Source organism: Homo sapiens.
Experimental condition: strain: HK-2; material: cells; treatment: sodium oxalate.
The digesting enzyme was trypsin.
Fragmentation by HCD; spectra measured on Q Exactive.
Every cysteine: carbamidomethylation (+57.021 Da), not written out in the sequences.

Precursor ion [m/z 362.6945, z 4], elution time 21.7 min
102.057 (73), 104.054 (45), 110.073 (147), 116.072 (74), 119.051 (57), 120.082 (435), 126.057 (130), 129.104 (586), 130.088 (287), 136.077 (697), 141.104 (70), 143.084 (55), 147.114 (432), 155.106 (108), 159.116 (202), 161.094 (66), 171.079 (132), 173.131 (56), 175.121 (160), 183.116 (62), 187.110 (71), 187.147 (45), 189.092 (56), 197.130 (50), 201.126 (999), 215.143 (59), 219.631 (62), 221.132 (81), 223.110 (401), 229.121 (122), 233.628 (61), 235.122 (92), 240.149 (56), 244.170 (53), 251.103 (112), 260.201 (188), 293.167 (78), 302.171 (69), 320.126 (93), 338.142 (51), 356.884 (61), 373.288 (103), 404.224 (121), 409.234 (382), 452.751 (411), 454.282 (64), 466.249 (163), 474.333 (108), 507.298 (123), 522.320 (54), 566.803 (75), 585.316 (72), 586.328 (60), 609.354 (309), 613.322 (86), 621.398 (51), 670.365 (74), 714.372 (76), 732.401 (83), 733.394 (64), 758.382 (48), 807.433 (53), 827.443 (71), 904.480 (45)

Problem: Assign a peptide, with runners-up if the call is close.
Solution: ESVDLPHCHLIK, secure

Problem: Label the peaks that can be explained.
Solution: 102.057 a1, 110.073 imm H, 129.104 y1-H2O, 130.088 y1-NH3, 147.114 y1, 187.147 y3^2, 189.092 a2, 260.201 y2, 302.171 y7^3, 373.288 y3, 404.224 y6^2, 452.751 y7^2, 566.803 y9^2, 670.365 y5, 758.382 int(PHCHLI), 807.433 y6, 904.480 y7

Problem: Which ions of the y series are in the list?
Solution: y1, y2, y3, y5, y6, y7 and y9.

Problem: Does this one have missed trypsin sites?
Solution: It has none.

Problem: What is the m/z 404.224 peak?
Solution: Assignment for m/z 404.224: y6^2, i.e. the last 6 residues (HCHLIK), charge 2+.